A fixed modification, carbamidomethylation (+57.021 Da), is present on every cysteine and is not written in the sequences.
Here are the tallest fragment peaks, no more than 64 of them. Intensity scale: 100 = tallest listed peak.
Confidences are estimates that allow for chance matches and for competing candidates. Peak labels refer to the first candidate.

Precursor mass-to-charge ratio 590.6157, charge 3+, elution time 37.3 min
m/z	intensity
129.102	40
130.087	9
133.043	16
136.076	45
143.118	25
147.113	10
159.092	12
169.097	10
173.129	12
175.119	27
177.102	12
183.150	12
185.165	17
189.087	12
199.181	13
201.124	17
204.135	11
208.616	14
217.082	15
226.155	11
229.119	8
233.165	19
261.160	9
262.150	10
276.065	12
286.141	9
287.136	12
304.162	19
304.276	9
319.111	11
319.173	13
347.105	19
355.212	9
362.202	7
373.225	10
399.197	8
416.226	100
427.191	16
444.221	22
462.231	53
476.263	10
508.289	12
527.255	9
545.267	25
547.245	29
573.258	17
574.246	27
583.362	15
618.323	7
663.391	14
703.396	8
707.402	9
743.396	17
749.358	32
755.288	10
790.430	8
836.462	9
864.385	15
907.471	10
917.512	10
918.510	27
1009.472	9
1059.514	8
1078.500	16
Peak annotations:
133.043: immonium C(cam)
136.076: immonium Y
175.119: y1
208.616: y4²⁺
226.155: b2
319.173: y3
355.212: b3-H2O
373.225: b3
399.197: y4-NH3
416.226: y4
527.255: y5-H2O
545.267: y5
583.362: b5
743.396: b6
749.358: y7
864.385: y8
1078.500: b9
First choice: KPFPLCYDGFEPSGR
How sure: 99%
Molecular formula: C81H116N20O23S
Mass error: +0.6 ppm
Bonds covered: 11 of 14
From protein: tyrosine--tRNA ligase (TGGT1_251880, S7V0F3)
Protein positions: 221-235
Observed mass: 1768.825 Da
Order not shown by the fragments: K1-P2, P4-L5, S13-G14

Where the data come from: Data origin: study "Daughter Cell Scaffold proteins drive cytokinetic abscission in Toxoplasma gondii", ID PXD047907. Taxonomy: Toxoplasma gondii GT1. The study characterises Daughter Cell Scaffold proteins (DCS1, DCS2, PP2A-B2/DCS3) needed for cytokinetic abscission in Toxoplasma gondii tachyzoites. HA-tagged auxin-degradable strains and the parental Tir1 strain were used in anti-HA co-immunoprecipitations, with input and bound fractions analysed by mass spectrometry to find interacting partners. Recorded for this sample: material: tachyzoites. Proteins were cut into peptides with trypsin. MS instrument: Q Exactive.